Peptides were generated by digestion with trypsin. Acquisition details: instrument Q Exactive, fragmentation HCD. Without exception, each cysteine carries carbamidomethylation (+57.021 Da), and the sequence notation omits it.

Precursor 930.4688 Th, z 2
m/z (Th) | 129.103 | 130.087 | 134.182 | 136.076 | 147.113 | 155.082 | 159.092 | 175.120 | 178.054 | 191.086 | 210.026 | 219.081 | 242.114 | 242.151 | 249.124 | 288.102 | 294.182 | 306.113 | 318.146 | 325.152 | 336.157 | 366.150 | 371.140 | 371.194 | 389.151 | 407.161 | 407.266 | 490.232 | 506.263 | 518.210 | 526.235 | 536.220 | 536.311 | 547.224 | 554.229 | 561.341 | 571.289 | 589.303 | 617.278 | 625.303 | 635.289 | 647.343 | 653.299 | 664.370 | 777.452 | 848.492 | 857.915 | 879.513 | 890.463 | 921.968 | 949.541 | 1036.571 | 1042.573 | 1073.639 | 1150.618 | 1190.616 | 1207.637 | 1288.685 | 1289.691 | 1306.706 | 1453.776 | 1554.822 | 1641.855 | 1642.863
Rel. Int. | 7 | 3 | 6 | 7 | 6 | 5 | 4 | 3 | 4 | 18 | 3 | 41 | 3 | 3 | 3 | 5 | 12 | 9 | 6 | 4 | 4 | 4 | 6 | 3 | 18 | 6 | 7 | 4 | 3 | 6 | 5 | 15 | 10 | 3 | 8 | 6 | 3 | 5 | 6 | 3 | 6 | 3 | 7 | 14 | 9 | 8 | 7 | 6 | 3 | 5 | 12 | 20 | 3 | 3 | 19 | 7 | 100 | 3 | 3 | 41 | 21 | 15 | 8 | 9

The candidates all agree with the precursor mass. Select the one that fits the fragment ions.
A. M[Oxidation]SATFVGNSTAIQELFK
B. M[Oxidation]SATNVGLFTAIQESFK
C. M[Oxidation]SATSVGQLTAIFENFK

A, which is M[Oxidation]SATFVGNSTAIQELFK. Matched ions (b and y): 18 for A, 6 for B and 6 for C.

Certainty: 85%
Alternative assignments: M[Oxidation]ASTFVGNSTAIQELFK 10%
Annotated peaks under the best match: 129.103 = y1-H2O | 130.087 = y1-NH3 | 147.113 = y1 | 242.114 = b3-CH4SO | 242.151 = IQ internal | 249.124 = TF internal | 288.102 = b3-H2O | 294.182 = y2 | 306.113 = b3 | 371.194 = IQE internal | 389.151 = b4-H2O | 407.161 = b4 | 407.266 = y3 | 490.232 = b5-CH4SO | 526.235 = a5 | 536.220 = b5-H2O | 536.311 = y4 | 554.229 = b5 | 589.303 = b6-CH4SO | 625.303 = a6 | 635.289 = b6-H2O | 647.343 = y5-NH3 | 653.299 = b6 | 664.370 = y5 | 777.452 = y6 | 848.492 = y7 | 949.541 = y8 | 1036.571 = y9 | 1150.618 = y10 | 1190.616 = y11-NH3 | 1207.637 = y11 | 1288.685 = y12-H2O | 1289.691 = y12-H2O isotope | 1306.706 = y12 | 1453.776 = y13 | 1554.822 = y14